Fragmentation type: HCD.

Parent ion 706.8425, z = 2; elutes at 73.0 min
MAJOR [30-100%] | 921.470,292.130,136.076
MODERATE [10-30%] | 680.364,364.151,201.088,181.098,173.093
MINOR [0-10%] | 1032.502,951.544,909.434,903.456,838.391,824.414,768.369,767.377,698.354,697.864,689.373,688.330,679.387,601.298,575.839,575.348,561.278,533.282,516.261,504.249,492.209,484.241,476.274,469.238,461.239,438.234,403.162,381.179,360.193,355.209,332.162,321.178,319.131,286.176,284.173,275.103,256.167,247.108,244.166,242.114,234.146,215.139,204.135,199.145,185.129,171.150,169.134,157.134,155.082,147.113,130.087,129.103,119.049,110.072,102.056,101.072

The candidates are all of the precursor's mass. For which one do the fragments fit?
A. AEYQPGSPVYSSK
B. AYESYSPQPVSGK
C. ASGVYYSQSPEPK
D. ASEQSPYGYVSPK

It's A: AEYQPGSPVYSSK. Count of matched b and y ions: 11 for A, 3 for B, 2 for C and 2 for D.

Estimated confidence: firm
Annotated peaks: {"y1": 147.113, "y2": 234.146, "y3": 321.178, "y4": 484.241, "y6": 680.364, "y8": 824.414, "y9": 921.470, "y9++": 461.239, "b2": 201.088, "b3": 364.151, "b4": 492.209, "y1-H2O": 129.103, "y1-NH3": 130.087, "y9-H2O": 903.456, "y10-NH3": 1032.502, "y10-H2O++": 516.261, "a2": 173.093, "internal PG": 155.082, "internal PGS": 242.114, "internal YQ": 292.130, "internal PVY": 360.193, "internal PGSPV": 438.234, "internal PGSPVY": 601.298, "imm(Q)": 101.072, "imm(E)": 102.056, "imm(Y)": 136.076}